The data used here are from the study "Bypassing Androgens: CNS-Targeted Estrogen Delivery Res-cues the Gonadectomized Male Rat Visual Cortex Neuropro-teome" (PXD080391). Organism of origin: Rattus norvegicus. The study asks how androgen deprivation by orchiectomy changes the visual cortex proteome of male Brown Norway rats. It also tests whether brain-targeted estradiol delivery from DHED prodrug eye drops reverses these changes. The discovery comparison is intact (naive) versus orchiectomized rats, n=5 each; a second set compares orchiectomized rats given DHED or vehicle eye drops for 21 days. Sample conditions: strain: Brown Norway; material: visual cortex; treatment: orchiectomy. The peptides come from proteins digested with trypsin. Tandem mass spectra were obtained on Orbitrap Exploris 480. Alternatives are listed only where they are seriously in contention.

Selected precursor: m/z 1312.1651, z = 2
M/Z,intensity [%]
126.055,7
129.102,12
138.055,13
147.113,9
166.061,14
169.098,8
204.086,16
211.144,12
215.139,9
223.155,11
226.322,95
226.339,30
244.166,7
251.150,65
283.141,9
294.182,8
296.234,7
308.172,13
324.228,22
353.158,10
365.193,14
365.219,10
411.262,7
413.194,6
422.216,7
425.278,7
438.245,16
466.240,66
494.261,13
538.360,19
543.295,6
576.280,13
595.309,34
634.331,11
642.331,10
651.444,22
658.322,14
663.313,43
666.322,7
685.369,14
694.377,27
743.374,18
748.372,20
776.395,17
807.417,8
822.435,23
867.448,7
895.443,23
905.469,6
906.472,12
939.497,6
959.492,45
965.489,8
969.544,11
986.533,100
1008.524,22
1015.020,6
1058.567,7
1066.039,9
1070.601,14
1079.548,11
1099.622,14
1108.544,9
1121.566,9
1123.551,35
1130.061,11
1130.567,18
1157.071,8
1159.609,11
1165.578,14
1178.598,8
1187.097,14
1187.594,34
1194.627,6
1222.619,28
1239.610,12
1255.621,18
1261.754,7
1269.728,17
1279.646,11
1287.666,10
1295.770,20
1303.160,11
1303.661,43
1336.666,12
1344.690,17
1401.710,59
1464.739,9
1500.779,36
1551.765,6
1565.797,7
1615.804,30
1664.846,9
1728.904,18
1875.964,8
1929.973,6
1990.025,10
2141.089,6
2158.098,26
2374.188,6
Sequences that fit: {"LHGGTPANFLDVGGGATVHQVTEAFK": "99%"}
Mass error: -1.3 ppm
Share of listed intensity explained: 60%
Bond coverage: 23 of 25
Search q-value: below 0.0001
Taxon: Rattus norvegicus
Precursor neutral mass: 2622.316 Da
Annotated peaks: b5+ (466.240), b2+ (251.150), y14+ (1401.710), y8+ (959.492), precursor-NH3++ (1303.661), y15+ (1500.779), b11+ (1123.551), y5+ (595.309), y24++ isotope (1187.594), y16+ (1615.804), b12+ (1222.619), y6+ (694.377), y21+ (2158.098), b9+ (895.443), y7+ (822.435), b10+ (1008.524), b8+ (748.372), b23++ isotope (1130.567), y25++ (1255.621), y17+ (1728.904), y13+ (1344.690), a5+ (438.245), b4+ (365.193), PANFLD internal (658.322), y24++ (1187.097), b24++ (1165.578), y4+ (494.261), b3+ (308.172), y1-H2O+ (129.102), b14+ (1336.666), b7+ (634.331), y10+ (1159.609), a2+ (223.155), precursor-H2O++ (1303.160), b13+ (1279.646), b23++ (1130.061), y21++ (1079.548), y12+ (1287.666), y3+ (365.219), y19+ (1990.025), HGGT internal (353.158), b18+ (1664.846), PAN internal (283.141), b16+ (1464.739), y1+ (147.113), PA internal (169.098), b20++ (965.489), y24-NH3++ (1178.598), y18+ (1875.964), y2+ (294.182), b24-NH3++ (1157.071), a9+ (867.448), y9+ (1058.567), a12+ (1194.627), b20+ (1929.973), b21++ (1015.020), PANFL internal (543.295), y21-NH3+ (2141.089)